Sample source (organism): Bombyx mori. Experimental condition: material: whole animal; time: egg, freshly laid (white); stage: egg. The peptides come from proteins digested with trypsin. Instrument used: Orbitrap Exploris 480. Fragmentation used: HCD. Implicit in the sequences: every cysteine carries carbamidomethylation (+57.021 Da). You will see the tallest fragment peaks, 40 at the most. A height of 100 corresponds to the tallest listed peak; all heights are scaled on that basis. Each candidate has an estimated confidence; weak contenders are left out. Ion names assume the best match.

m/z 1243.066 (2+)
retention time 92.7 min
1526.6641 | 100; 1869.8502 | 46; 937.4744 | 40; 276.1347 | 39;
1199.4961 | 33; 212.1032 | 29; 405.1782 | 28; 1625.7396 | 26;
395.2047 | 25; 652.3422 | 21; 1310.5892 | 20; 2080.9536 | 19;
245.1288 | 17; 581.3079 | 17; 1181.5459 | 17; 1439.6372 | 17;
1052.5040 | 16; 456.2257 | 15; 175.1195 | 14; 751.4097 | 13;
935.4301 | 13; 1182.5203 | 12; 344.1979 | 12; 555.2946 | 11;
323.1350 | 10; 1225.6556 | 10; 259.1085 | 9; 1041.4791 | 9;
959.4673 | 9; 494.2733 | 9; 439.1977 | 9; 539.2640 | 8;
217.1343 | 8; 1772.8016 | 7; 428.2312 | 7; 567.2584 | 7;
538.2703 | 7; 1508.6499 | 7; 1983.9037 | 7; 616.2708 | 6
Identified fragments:
- 175.12: y1+
- 212.10: PN internal
- 217.13: PF-CO internal
- 245.13: PF internal
- 259.11: b2-NH3+
- 276.13: b2+
- 344.20: PFV internal
- 395.20: y3+
- 405.18: b3+
- 456.23: PNPF internal
- 494.27: y4+
- 555.29: PNPFV internal
- 581.31: y5+
- 616.27: b5+
- 652.34: y6+
- 751.41: y7+
- 935.43: y17++
- 937.47: y9+
- 959.47: b8+
- 1052.50: y10+
- 1181.55: y11+
- 1310.59: y12+
- 1439.64: y13+
- 1508.65: y14-H2O+
- 1526.66: y14+
- 1625.74: y15+
- 1772.80: y16+
- 1869.85: y17+
- 1983.90: y18+
- 2080.95: y19+
Best candidate: FQEPNPFVSEQ[Deamidated]EDGEVASVGYR (0.98)
PTMs: deamidation on Q11
Elemental formula: C109H157N27O40
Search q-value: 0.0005
From protein: Eukaryotic translation initiation factor 3 subunit D (eIF3-S7, Q0ZB77)
Precursor neutral mass: 2484.117 Da
Order not shown by the fragments: F1-Q2, G14-E15, G20-Y21